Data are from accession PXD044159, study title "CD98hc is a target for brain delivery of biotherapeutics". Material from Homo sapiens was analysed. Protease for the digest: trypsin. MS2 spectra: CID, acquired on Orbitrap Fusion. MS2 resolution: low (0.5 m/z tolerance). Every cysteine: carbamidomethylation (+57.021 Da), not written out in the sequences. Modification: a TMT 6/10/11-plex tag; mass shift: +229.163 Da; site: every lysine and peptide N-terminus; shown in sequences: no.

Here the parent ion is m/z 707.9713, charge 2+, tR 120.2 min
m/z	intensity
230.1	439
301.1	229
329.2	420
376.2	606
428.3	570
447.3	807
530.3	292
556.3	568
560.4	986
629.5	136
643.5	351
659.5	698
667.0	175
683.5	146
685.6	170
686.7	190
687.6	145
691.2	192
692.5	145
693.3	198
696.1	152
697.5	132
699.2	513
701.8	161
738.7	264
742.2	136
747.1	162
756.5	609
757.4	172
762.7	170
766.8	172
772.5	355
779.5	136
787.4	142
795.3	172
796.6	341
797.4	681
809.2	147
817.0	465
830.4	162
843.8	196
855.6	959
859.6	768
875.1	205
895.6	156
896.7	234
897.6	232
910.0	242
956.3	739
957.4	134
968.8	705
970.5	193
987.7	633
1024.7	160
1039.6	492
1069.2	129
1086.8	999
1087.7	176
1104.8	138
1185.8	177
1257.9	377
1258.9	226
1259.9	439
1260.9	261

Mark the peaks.
301.1 is a1+, 329.2 is b1+, 376.2 is y1+, 428.3 is b2+, 447.3 is y2+, 556.3 is b3+, 560.4 is y3+, 643.5 is b4+, 659.5 is y4+, 699.2 is parent-H2O++, 756.5 is b5+, 757.4 is b5+ iso1, 772.5 is y5+, 855.6 is b6+, 859.6 is y6+, 968.8 is b7+, 987.7 is y7+, 1039.6 is b8+, 1086.8 is y8+, 1087.7 is y8+ iso1

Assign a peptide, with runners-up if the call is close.
VVQSLVIAK (0.99)

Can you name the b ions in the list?
b1, b2, b3, b4, b5, b6, b7 and b8.

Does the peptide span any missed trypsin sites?
No missed cleavages.

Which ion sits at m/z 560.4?
m/z 560.4 is identified as y3+, representing the last 3 residues (IAK), charge 1+.

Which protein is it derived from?
Receptor-type tyrosine-protein phosphatase beta (PTPRB, P23467), residues 684 to 692.